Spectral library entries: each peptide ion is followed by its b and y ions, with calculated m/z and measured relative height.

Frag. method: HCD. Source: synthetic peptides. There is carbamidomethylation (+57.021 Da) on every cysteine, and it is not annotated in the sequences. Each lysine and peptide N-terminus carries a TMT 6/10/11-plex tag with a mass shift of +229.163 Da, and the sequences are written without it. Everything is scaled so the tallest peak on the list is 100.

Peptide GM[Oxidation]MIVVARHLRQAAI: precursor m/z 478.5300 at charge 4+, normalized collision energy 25
<peaks>
132.102,2 <y1>
287.192,1 <b1>
378.900,1 <y10^3>
411.923,4 <y11^3>
434.227,19 <b2>
518.312,5 <y9^2>
565.268,28 <b3>
567.846,35 <y10^2>
570.327,2 <b13^3>
594.006,10 <b14^3>
617.381,100 <y11^2>
673.923,8 <y12^2>
678.352,6 <b4>
739.443,1 <y13^2>
</peaks>

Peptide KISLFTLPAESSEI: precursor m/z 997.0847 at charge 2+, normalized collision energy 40
<peaks>
132.102,6 <y1>
261.145,2 <y2>
348.177,2 <y3>
587.428,100 <b1>
631.418,53 <b7^2>
679.944,6 <b8^2>
700.512,43 <b2>
715.463,8 <b9^2>
732.341,10 <y7>
779.984,2 <b10^2>
787.544,65 <b3>
900.628,71 <b4>
1047.697,94 <b5>
1148.744,86 <b6>
1261.828,29 <b7>
</peaks>

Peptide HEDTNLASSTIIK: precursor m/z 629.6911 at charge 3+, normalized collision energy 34
<peaks>
306.153,5 <b3^2>
356.677,6 <b4^2>
367.229,2 <b1>
376.276,45 <y1>
413.698,83 <b5^2>
470.240,66 <b6^2>
489.360,100 <y2>
496.272,3 <b2>
505.759,26 <b7^2>
549.275,13 <b8^2>
602.444,27 <y3>
611.299,8 <b3>
703.492,15 <y4>
712.346,6 <b4>
790.524,10 <y5>
826.389,32 <b5>
877.556,19 <y6>
939.473,11 <b6>
948.593,6 <y7>
1010.510,10 <b7>
1097.542,3 <b8>
</peaks>

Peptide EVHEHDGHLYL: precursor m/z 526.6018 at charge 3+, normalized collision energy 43
<peaks>
132.102,15 <y1>
295.165,26 <y2>
298.174,17 <b3^2>
359.213,68 <b1>
362.695,17 <b4^2>
431.224,36 <b5^2>
458.281,88 <b2>
488.738,100 <b6^2>
517.249,99 <b7^2>
585.778,30 <b8^2>
595.340,80 <b3>
642.320,2 <b9^2>
724.383,73 <b4>
861.442,15 <b5>
976.469,20 <b6>
1033.490,22 <b7>
</peaks>